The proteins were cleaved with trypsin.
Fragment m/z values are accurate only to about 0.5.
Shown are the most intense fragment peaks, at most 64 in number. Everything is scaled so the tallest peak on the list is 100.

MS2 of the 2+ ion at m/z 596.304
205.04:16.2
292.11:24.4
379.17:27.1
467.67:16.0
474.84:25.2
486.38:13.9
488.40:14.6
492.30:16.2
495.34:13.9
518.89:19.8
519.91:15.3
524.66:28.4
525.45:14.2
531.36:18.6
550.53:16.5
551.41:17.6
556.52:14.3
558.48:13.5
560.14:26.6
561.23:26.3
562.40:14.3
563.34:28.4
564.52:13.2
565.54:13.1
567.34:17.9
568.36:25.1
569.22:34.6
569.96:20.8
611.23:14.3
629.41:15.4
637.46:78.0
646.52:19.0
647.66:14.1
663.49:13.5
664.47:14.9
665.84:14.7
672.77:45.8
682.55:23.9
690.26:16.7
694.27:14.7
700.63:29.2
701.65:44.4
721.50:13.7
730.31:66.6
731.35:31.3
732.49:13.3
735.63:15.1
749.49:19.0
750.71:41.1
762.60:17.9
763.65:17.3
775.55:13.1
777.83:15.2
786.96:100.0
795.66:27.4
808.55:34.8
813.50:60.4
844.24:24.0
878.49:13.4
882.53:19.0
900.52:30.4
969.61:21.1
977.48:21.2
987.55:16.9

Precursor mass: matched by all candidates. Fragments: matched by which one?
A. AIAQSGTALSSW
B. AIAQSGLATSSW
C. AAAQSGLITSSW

Best fit: A
Matched b and y ions: 13 for A, 10 for B and 8 for C.

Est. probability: 0.85
Also possible: AIAQSGTAISSW [0.15]
Assigned peaks, taking the likeliest candidate: y1 205.04 | y2 292.11 | y3 379.17 | y4 492.30 | y5 563.34 | y6 664.47 | y7 721.50 | y8 808.55 | b7 629.41 | b9 813.50 | b10 900.52 | b11 987.55 | b10-H2O 882.53 | b11-H2O 969.61 | y5 M+1 564.52